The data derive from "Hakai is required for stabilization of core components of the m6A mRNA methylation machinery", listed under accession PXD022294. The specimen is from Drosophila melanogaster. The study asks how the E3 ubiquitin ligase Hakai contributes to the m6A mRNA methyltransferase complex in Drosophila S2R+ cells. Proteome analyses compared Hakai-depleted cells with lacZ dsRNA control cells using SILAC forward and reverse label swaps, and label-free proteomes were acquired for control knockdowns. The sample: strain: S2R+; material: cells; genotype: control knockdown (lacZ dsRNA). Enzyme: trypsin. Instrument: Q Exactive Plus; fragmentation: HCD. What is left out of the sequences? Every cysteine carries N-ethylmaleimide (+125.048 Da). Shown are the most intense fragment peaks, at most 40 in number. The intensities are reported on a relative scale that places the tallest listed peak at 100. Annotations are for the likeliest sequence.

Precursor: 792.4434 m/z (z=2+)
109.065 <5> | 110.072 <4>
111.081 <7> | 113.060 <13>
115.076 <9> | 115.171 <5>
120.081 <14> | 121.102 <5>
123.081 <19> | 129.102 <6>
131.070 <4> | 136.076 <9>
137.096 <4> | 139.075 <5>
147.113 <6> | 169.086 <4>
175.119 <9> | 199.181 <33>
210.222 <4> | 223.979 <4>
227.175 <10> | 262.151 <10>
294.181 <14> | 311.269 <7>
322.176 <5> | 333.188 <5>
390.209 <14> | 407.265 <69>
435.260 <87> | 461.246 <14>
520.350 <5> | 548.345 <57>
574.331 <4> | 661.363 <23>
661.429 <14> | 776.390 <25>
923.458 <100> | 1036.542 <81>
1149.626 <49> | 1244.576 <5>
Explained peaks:
mz,ion
120.081,F immonium
175.119,y1
199.181,int. LI-CO
227.175,int. LI
262.151,y2
294.181,a3
322.176,b3
333.188,y3
390.209,y4
407.265,a4
435.260,b4
461.246,y5
520.350,a5
548.345,b5
574.331,y6
661.363,y7
661.429,b6
776.390,y8
923.458,y9
1036.542,y10
1149.626,y11
Best hit: (pyro)-QPLILIFDSLAGASR
Estimated confidence: confident, 99%
PTMs: cyclisation to pyroglutamate on the N-terminus
Theoretical neutral mass: 1582.8719 Da
Cleavages seen: 12 of 14
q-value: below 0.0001
Source protein: LD13895p (velo, Q9VRY4)
Position in protein: 1562-1576
Taxon: Drosophila melanogaster